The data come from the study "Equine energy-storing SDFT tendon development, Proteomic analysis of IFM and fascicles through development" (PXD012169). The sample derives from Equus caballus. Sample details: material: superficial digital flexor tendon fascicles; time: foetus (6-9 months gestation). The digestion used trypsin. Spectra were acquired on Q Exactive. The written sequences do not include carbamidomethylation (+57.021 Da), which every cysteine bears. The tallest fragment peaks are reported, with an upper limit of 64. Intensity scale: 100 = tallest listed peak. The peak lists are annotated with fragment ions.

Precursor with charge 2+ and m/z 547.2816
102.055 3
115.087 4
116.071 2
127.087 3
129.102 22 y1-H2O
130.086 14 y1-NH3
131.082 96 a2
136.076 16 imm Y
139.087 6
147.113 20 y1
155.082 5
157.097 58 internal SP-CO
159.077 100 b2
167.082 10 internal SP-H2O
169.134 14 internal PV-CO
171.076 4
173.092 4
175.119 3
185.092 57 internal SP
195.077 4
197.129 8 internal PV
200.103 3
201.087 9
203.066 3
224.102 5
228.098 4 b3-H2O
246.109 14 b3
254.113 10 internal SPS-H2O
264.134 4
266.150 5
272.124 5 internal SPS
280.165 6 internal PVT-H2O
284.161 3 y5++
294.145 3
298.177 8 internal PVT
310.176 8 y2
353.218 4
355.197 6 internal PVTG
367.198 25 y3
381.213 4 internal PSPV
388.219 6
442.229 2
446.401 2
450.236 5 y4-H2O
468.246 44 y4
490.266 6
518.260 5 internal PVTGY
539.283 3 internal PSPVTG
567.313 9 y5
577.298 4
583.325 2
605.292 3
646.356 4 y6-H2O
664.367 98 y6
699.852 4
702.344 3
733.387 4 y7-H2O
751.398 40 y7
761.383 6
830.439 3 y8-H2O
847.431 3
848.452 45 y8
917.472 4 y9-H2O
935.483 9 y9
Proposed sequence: SASPSPVTGYK (99%)
Calculated monoisotopic mass: 1092.5451 Da
Mass error: +3.2 ppm
Matched intensity: 87%
Backbone bonds with an ion: 9 of 10
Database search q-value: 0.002
Protein match: Collagen alpha-1(XII) chain (COL12A1, A0A3Q2HPX3)
Position in protein: 355-365
Organism: Equus caballus
Measured neutral mass: 1092.549 Da
Termini: one end was not made by the enzyme